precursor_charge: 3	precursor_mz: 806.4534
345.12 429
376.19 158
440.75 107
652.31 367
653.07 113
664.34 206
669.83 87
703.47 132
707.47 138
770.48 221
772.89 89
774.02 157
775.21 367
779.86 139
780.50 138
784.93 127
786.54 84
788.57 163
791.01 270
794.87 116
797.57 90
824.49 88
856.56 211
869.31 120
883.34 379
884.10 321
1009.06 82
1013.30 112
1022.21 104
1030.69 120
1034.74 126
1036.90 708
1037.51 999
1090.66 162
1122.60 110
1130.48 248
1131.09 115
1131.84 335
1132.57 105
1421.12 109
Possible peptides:
1) [+229.1629]-N[+0.9840]GVVVVATSNRPPEDLYK[+229.1629] 20%
2) [+229.1629]-NGVVVVATSN[+0.9840]RPPEDLYK[+229.1629] 15%
The site of the modification is ambiguous.
Interpreted peaks for the first candidate: 345.12 (b1+), 376.19 (y1+), 652.31 (y3+), 664.34 (b11++), 770.48 (a6+), 775.21 (y11++), 780.50 (b6-H2O+), 883.34 (b15++), 1009.06 (y16++), 1037.51 (y17++), 1090.66 (y7+)

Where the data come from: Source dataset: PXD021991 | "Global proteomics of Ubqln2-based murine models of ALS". The study covers Homo sapiens and Mus musculus. Sample details: material: hippocampus; tmt channels: Ubqln2 knockout and wild type littermates mixed; method: TMT10-plex SPS-MS3, Orbitrap Fusion; fraction: 3. The proteins were cleaved with trypsin. Fragmented using CID. The fragment scans are low resolution (about ±0.5 m/z).